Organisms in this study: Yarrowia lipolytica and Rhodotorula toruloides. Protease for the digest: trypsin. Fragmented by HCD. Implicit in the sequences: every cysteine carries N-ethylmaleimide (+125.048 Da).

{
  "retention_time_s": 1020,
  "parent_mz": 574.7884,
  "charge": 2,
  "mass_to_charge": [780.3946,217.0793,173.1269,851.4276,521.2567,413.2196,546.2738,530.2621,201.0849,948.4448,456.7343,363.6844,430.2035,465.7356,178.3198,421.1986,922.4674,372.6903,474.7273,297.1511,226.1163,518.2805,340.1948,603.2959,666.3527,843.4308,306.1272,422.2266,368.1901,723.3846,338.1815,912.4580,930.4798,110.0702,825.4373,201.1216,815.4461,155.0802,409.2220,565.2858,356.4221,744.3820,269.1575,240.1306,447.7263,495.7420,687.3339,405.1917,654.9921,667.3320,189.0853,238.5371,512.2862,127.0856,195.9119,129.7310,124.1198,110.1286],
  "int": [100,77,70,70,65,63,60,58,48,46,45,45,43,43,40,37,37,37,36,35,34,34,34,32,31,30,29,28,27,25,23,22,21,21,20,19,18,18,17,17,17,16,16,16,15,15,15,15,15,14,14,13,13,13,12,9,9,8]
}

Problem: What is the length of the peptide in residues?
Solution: 11 residues in total.

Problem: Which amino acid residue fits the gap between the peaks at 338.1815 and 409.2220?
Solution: A difference of 71.0405 is observed; it matches alanine (A), residue mass 71.0371.

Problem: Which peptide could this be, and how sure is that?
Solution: TVHAHPTVSEA
ID confidence: 99%

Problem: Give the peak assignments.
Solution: H immonium 110.0702; a2 173.1269; int SE-CO 189.0853; y2-H2O 201.0849; b2 201.1216; int SE 217.0793; y3 306.1272; b3 338.1815; b7-H2O 2+ 363.6844; b7 2+ 372.6903; y4 405.1917; b4 409.2220; b8-H2O 2+ 413.2196; b8 2+ 422.2266; b9-H2O 2+ 456.7343; b9 2+ 465.7356; y9 2+ 474.7273; a5 518.2805; b10-H2O 2+ 521.2567; b10 2+ 530.2621; b5 546.2738; y6 603.2959; b7 744.3820; a8 815.4461; b8-H2O 825.4373; b8 843.4308; b9-H2O 912.4580; b9 930.4798; y9 948.4448